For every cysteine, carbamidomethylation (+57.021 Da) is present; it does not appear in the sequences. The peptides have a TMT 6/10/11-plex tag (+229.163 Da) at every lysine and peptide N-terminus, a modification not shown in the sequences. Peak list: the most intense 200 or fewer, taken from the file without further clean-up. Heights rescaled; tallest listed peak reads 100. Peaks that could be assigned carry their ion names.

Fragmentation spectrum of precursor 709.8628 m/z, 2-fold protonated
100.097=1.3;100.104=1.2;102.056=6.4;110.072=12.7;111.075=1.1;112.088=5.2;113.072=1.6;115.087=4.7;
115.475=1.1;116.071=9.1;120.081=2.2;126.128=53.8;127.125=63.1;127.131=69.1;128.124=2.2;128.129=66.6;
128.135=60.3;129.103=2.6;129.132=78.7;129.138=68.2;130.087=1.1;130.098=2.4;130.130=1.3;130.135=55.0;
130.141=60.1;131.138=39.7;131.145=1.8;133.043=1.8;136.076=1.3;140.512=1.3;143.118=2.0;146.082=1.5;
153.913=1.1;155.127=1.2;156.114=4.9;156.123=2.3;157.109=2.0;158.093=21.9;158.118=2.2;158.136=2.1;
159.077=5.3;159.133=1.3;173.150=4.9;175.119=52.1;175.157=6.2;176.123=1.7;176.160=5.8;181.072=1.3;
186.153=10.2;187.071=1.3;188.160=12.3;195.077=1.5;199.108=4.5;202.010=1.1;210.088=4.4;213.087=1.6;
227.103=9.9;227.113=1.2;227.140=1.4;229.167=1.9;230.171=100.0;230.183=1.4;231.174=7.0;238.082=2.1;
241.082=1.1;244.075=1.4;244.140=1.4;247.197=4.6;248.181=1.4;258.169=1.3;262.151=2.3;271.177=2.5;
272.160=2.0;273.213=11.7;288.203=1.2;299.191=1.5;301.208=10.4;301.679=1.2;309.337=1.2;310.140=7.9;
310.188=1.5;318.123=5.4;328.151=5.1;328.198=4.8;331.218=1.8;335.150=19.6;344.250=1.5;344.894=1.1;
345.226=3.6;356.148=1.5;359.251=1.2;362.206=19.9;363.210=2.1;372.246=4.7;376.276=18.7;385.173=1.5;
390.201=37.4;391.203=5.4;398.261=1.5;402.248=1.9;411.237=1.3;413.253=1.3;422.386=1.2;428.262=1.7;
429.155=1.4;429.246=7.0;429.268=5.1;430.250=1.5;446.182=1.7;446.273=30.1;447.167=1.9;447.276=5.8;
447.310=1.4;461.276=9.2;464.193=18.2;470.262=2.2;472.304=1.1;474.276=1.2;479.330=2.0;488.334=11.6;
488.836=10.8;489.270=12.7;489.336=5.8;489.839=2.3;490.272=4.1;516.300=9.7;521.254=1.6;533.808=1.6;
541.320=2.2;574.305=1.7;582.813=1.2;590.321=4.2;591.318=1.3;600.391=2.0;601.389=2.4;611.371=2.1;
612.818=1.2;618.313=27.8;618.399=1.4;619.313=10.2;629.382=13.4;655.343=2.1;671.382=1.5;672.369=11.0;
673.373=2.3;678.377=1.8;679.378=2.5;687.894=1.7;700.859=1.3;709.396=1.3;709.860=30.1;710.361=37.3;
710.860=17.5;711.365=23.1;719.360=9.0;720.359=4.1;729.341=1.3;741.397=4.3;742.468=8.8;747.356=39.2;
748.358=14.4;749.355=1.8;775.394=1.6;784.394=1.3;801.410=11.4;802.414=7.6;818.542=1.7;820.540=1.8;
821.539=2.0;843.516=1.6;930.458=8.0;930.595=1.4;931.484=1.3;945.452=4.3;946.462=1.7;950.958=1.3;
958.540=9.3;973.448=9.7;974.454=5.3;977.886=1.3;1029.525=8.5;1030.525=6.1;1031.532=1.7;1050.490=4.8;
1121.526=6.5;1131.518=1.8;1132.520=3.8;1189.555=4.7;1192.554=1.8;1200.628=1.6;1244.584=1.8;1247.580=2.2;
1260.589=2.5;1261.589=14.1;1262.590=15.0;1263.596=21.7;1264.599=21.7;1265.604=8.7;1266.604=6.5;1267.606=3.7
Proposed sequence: no confident match

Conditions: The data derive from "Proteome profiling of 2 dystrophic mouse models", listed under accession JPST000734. Sample organism: Mus musculus. Experimental condition: strain: C57BL/6 background; material: tibialis anterior muscle; health: mixed: healthy and Duchenne muscular dystrophy models; multiplexed genotypes: wild type, mdx, mdx52 (3 mice each); fraction: IEF fraction 48. Proteolysis was carried out with trypsin. Instrument used: Q Exactive. Fragmentation used: HCD.